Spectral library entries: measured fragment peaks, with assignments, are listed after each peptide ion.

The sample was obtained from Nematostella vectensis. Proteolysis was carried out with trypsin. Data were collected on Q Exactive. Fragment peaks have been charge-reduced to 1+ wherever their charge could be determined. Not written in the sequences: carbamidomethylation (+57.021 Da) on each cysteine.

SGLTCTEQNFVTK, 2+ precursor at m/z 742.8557
110.072 27
119.082 18
120.081 26 imm(F)
129.102 97 y_1-18
130.086 23 y_1-17
133.043 11 imm(C(cam))
133.060 5
136.076 8
137.479 4
145.061 7 b_2
147.113 34 y_1
148.151 4
159.091 5
171.076 7
171.112 7 internal-GL
179.049 7
183.114 5 internal-VT-18
183.149 10
185.128 7
187.107 6
187.144 10 internal-LT-28
197.128 9 internal-LT-18
201.123 9 internal-VT
213.087 7
213.123 11
215.139 58 internal-LT
217.081 8
226.118 21
227.102 7
230.149 10 a_3
232.140 6
240.135 9 b_3-18
243.134 27
244.132 11
246.180 7
248.161 64 y_2
258.145 60 b_3
262.086 32 internal-TC
272.165 9
294.181 9
307.142 6
313.185 8
328.112 9
339.200 9
341.182 36 b_4-18
347.228 25 y_3
358.162 9
359.195 51 b_4
383.240 11
390.179 5 internal-QNF
428.251 8
441.199 7
444.243 25
446.203 5
459.209 9
462.379 5
475.244 6
494.296 6 y_4
498.273 6
519.222 5 b_5
525.298 8
527.320 12
531.278 9
559.771 7
601.633 10
606.276 7
608.342 21 y_5
612.344 6
614.285 5 y_10^2
626.385 25
671.990 43
704.006 6
719.342 9
723.372 6
725.854 6
736.396 24 y_6
771.399 10
830.387 7
847.434 8 y_7-18
865.450 44 y_7
925.517 9
926.513 67
938.414 5
966.490 100 y_8
1025.579 8
1126.513 92 y_9
1180.611 6
1192.520 8
1227.562 52 y_10
1241.637 8
1242.651 10
1467.704 34
1557.801 37
Match confidence: secure, 99%